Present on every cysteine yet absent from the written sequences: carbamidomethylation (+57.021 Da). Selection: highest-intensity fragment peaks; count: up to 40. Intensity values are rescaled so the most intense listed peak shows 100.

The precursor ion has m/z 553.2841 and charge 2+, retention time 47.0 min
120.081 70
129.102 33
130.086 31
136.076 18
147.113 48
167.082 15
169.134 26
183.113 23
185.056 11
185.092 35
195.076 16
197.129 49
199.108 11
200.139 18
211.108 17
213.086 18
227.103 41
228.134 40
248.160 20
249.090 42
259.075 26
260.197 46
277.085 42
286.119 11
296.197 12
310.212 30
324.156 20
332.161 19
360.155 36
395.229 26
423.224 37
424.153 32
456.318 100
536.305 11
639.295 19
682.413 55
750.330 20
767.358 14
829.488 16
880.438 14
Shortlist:
1. M[Oxidation]EFPEPVIK, probability 99%
Modified residues: oxidation on M1
Calculated mass: 1104.5525 Da
Source protein: Elongation factor G, mitochondrial (PHATRDRAFT_11189, B7FVU7)
Position in protein: 429-437
Protein's organism: Phaeodactylum tricornutum
Measured neutral mass: 1104.554 Da
Residues the ladder does not order: M1-E2, P4-E5, P6-V7
Annotation:
- y(1), 147.113
- y(2), 260.197
- y(4), 456.318
- y(6), 682.413
- y(7), 829.488
- b(2), 277.085
- b(3), 424.153
- y(1)-H2O, 129.102
- y(1)-NH3, 130.086
- b(2)-CH4SO, 213.086
- b(2)-H2O, 259.075
- b(3)-CH4SO, 360.155
- a(2), 249.090
- int PV-CO, 169.134
- int PV, 197.129
- int PE-CO, 199.108
- int PE, 227.103
- int PVI, 310.212
- int PEP, 324.156
- int PEPV, 423.224
- int PEPVI, 536.305
- imm F, 120.081

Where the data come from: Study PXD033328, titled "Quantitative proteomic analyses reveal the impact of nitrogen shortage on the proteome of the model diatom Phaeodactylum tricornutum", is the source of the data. Species: Phaeodactylum tricornutum. 20 µg protein stacked in NuPAGE gel, in-gel trypsin digestion, tip-based strong cation exchange into 4 fractions, C18 desalting; nanoLC (Reprosil C18, 140 min gradient) on Q Exactive HF, data-dependent MS/MS. The sample: strain: Pt1 CCMP2561; material: cells; time: 7 days. The proteins had been digested by trypsin. Spectra were recorded on Q Exactive HF using HCD fragmentation.